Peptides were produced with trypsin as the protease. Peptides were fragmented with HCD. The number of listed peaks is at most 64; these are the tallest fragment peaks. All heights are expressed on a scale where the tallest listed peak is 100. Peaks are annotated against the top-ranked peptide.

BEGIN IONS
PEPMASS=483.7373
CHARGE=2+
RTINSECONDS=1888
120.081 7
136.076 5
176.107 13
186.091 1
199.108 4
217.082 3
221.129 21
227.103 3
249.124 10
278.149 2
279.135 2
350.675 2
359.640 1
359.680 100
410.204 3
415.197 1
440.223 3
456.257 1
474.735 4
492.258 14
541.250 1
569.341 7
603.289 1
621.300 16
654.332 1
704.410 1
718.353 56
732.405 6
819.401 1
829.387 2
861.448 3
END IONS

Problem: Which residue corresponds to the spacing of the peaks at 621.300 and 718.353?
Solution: Gap of 97.053 observed, consistent with residue mass 97.053 for proline (P).

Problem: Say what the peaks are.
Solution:
| m/z | ion |
|---|---|
| 279.135 | y2 +PY |
| 492.258 | y4 +GR |
| 621.300 | y5 +E |
| 718.353 | y6 +P |
| 359.680 | y6++ |
| 819.401 | y7 +T |
| 410.204 | y7++ |
| 249.124 | b2 +FT |
| 603.289 | y5-H2O |
| 350.675 | y6-H2O++ |
| 221.129 | a2 |
| 474.735 | prec-H2O++ |
| 199.108 | internal TP |
| 227.103 | internal PE |
| 440.223 | internal PEGR |
| 120.081 | F immonium |
| 136.076 | Y immonium |

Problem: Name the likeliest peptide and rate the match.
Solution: FTPEGRPY (99%)

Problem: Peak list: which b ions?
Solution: b2.